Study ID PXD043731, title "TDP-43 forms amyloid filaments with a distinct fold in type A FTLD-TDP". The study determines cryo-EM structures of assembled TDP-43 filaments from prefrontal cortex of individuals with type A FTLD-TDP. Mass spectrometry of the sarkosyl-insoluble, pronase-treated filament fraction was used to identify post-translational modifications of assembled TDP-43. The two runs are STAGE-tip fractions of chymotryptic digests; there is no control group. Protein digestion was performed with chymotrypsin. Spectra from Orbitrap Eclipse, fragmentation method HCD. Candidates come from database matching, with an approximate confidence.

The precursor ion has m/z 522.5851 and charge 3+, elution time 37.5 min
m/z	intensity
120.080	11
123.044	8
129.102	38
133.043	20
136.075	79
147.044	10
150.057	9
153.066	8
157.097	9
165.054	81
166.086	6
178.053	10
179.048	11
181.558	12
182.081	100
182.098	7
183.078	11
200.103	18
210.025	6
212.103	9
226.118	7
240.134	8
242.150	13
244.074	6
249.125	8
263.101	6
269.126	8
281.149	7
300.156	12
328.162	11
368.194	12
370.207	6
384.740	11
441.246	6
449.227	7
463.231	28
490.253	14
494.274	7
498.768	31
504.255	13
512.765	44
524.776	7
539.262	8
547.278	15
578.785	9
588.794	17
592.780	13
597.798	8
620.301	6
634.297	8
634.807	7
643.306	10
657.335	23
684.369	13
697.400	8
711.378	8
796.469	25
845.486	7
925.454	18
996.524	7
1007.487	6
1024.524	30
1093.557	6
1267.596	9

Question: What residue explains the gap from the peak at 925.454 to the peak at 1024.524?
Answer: Peak-to-peak difference 99.070; matches valine (V), residue mass 99.068.

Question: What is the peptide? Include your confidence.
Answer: VKEHYPNGVC[+57.0215]TVY (almost certain, 98%)

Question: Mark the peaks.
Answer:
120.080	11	none
123.044	8	none
129.102	38	none
133.043	20	Imm-C(cam)
136.075	79	Imm-Y
147.044	10	none
150.057	9	none
153.066	8	none
157.097	9	none
165.054	81	none
166.086	6	none
178.053	10	none
179.048	11	none
181.558	12	none
182.081	100	y1
182.098	7	none
183.078	11	none
200.103	18	none
210.025	6	none
212.103	9	none
226.118	7	none
240.134	8	none
242.150	13	none
244.074	6	none
249.125	8	none
263.101	6	none
269.126	8	int PNG
281.149	7	y2
300.156	12	none
328.162	11	none
368.194	12	int PNGV
370.207	6	none
384.740	11	none
441.246	6	none
449.227	7	none
463.231	28	b8^2+
490.253	14	none
494.274	7	b4
498.768	31	none
504.255	13	b9-NH3^2+
512.765	44	b9^2+
524.776	7	none
539.262	8	none
547.278	15	none
578.785	9	none
588.794	17	none
592.780	13	b10^2+
597.798	8	none
620.301	6	none
634.297	8	b11-H2O^2+
634.807	7	none
643.306	10	b11^2+
657.335	23	b5
684.369	13	none
697.400	8	none
711.378	8	none
796.469	25	none
845.486	7	none
925.454	18	b8
996.524	7	a9
1007.487	6	b9-NH3
1024.524	30	b9
1093.557	6	none
1267.596	9	b11-H2O

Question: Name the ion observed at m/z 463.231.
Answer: m/z 463.231 corresponds to b8^2+, i.e. the first 8 residues (VKEHYPNG), charge 2+.

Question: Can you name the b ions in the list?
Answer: b4, b5, b8, b9, b10 and b11.

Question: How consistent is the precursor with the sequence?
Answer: The calculated value is m/z 522.5854, and the resulting error is -0.6 ppm.

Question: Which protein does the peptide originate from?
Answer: F-actin-capping protein subunit alpha-2 (CAPZA2, P47755), residues 132 to 144.